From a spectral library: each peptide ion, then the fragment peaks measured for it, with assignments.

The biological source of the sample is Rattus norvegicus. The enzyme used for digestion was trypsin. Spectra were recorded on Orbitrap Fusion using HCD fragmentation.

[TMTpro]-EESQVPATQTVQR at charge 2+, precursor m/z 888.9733
173.500; 0.10
175.119; 0.29 y1+
230.170; 0.16
270.145; 0.07 int. PAT
286.151; 0.12 y2-NH3+
303.177; 0.07 y2+
305.214; 0.10 whole tag
398.203; 0.11 int. PATQ
406.262; 0.11 a1+
434.257; 0.42 b1+
481.240; 0.11
499.251; 0.08 int. PATQT
535.304; 0.07 a2+
563.299; 0.21 b2+
580.309; 0.07
631.351; 0.09 y5+
650.331; 0.19 b3+
750.394; 0.16 a4+
760.380; 0.10 b4-H2O+
778.389; 0.64 b4+
849.462; 0.13 a5+
866.959; 0.07
877.458; 0.71 b5+
879.968; 0.10 prec-H2O++
883.462; 0.15 y8-NH3+
900.489; 1.00 y8+
999.556; 0.21 y9+
1127.615; 0.11 y10+
1214.646; 0.32 y11+
1343.690; 0.25 y12+
1547.777; 0.10
1598.782; 0.07
1599.781; 0.09
1602.796; 0.08
1604.802; 0.10
1615.802; 0.21
1616.802; 0.43
1619.813; 0.32
1620.816; 0.41
1621.820; 0.50
Est. probability: 0.99

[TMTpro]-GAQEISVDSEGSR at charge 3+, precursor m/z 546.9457
136.076; 0.36
158.093; 0.23 y1-NH3+
159.113; 0.19
175.119; 0.66 y1+
230.171; 0.27
232.141; 0.15
233.181; 0.11
241.082; 0.14
249.146; 0.09
305.215; 0.39 whole tag
319.173; 0.23 y3+
323.225; 0.13
340.198; 0.14
348.257; 0.19
362.236; 0.20 b1+
376.252; 0.30
376.288; 0.25
383.204; 0.18
400.231; 0.42
404.284; 0.82
433.274; 0.59 b2+
434.258; 0.40
450.301; 0.21
451.320; 0.17
480.257; 0.17
497.284; 1.00
533.302; 0.16
533.337; 0.11 a3+
535.248; 0.44 y5+
561.333; 0.52 b3+
567.347; 0.39
624.369; 0.30
641.395; 0.14
650.275; 0.25 y6+
662.381; 0.14 a4+
690.375; 0.60 b4+
740.369; 0.11
749.344; 0.11 y7+
752.428; 0.30
836.375; 0.40 y8+
Est. probability: 0.99

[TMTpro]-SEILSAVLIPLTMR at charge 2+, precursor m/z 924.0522
165.091; 0.06
173.500; 0.38
175.119; 0.20 y1+
230.170; 0.16
233.180; 0.07
305.214; 0.18 whole tag
323.224; 0.07
348.256; 0.22
364.251; 0.06 a1+
374.235; 0.11
392.246; 1.00 b1+
410.256; 0.24
418.298; 0.09
444.261; 0.12
451.319; 0.17
490.223; 0.07
493.294; 0.08 a2+
502.800; 0.07
521.288; 0.23 b2+
600.316; 0.15 y5-NH3+
606.378; 0.08 a3+
617.343; 0.26 y5+
634.372; 0.21 b3+
730.428; 0.07 y6+
747.456; 0.16 b4+
843.512; 0.09 y7+
905.525; 0.15 b6+
906.477; 0.10
942.582; 0.07 y8+
1004.593; 0.16 b7+
1013.616; 0.09 y9+
1100.650; 0.20 y10+
1117.677; 0.12 b8+
1213.733; 0.17 y11+
1326.815; 0.11 y12+
1455.858; 0.05 y13+
1685.962; 0.09
1686.960; 0.23
1689.974; 0.18
1691.979; 0.32
Est. probability: 0.99

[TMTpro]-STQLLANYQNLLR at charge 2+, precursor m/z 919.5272
120.081; 0.27
136.076; 0.21 imm Y
159.092; 0.16
173.497; 0.61
173.502; 1.00
175.119; 0.61 y1+
230.170; 0.75
232.177; 0.16
233.180; 0.21
305.214; 0.64 whole tag
348.257; 0.36
376.251; 0.17
392.246; 0.38 b1+
404.282; 0.27
406.262; 0.43
418.298; 0.23
451.320; 0.79
493.294; 0.43 b2+
510.321; 0.14
562.352; 0.20
612.368; 0.14
621.352; 0.33 b3+
640.361; 0.25
641.365; 0.41
712.346; 0.14
726.453; 0.20
734.436; 0.20 b4+
754.449; 0.52
847.520; 0.15 b5+
901.519; 0.18
914.990; 0.14
991.530; 0.14 y8+
1104.618; 0.18 y9+
1446.808; 0.21 y12+
1676.909; 0.22
1679.910; 0.16
1680.914; 0.18
1681.923; 0.41
1682.923; 0.86
1739.743; 0.14
Est. probability: 0.99

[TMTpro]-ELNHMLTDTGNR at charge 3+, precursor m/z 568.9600
158.092; 0.04 y1-NH3+
173.498; 0.03
175.119; 0.14 y1+
193.108; 0.05
217.137; 0.05
230.113; 0.04
230.170; 0.03
255.109; 0.03
269.106; 0.04 int. HM
272.135; 0.05 y2-NH3+
305.214; 0.05 whole tag
312.130; 0.04
346.183; 0.04 y3+
377.214; 0.20
385.727; 0.21
391.212; 0.15 b4-NH3++
399.725; 0.37 b4++
403.205; 0.03
406.262; 0.04 a1+
420.241; 0.05
430.204; 0.06 y4-NH3+
434.257; 0.25 b1+
447.231; 0.58 y4+
465.245; 0.04 b5++
491.278; 0.05
547.341; 0.20 b2+
562.257; 0.09 y5+
564.367; 0.04
574.316; 0.03
592.326; 0.03
633.389; 0.10 a3+
661.384; 1.00 b3+
663.305; 0.22 y6+
706.369; 0.04
758.379; 0.04 y7-H2O+
776.389; 0.43 y7+
781.416; 0.05 b4-NH3+
798.442; 0.04 b4+
907.430; 0.20 y8+
1044.487; 0.03 y9+
Est. probability: 0.99